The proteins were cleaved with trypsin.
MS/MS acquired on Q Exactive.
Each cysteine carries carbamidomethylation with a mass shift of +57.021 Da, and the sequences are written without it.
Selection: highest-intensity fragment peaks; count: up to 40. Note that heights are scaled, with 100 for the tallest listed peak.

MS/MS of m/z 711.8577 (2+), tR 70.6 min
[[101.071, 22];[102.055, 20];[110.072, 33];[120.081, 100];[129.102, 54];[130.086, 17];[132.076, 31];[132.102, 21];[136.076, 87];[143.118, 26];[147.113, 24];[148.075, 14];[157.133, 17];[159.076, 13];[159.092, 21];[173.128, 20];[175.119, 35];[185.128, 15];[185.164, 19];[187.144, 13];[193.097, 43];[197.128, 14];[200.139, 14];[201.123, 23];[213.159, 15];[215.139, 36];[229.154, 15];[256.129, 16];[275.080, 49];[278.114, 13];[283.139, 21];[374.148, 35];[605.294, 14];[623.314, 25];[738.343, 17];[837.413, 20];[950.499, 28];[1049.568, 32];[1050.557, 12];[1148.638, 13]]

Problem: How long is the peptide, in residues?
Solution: Length: 12 residues.

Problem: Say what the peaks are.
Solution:
mz,ion
175.119,y1 +R
623.314,y5
738.343,y6 +D
837.413,y7 +V
950.499,y8 +L
1049.568,y9 +V
1148.638,y10 +V
275.080,b2 +NC
374.148,b3 +V
605.294,y5-H2O
136.076,Y immonium

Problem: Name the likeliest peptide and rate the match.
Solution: NCVVLVDSTPYR
Confidence in the match: confident